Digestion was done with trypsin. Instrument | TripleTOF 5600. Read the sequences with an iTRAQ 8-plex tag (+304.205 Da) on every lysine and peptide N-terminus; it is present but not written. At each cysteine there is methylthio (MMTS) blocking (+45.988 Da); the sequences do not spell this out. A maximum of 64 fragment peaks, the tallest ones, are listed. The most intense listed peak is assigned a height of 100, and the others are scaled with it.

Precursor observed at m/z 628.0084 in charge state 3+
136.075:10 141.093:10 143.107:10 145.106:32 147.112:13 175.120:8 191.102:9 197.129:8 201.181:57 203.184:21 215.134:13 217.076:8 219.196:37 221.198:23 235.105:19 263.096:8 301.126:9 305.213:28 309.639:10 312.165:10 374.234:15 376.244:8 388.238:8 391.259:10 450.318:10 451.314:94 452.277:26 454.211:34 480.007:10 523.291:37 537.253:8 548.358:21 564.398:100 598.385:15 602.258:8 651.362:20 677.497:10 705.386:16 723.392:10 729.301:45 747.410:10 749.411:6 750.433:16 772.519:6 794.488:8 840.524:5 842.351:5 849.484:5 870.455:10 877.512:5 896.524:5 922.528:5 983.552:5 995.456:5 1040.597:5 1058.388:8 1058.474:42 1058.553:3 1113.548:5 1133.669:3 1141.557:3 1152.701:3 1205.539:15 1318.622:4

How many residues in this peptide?
The peptide is 10 residues long.

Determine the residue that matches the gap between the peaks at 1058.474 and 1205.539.
gap=147.065; residue=phenylalanine (F); residue mass=147.068

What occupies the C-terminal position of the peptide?
K (lysine).

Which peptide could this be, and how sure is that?
CM[+15.9949]QLTDFILK (prob. 0.99)

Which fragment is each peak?
ion	m/z
y1	451.314
y2	564.398
y3	677.497
b1	454.211
b3	729.301
b6	1058.474
b7	1205.539
b8	1318.622
b2-CH4SO	537.253
tag ion	305.213

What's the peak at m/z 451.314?
m/z 451.314 is due to y1, that is, the last residue (K), charge 1+.

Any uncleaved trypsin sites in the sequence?
No.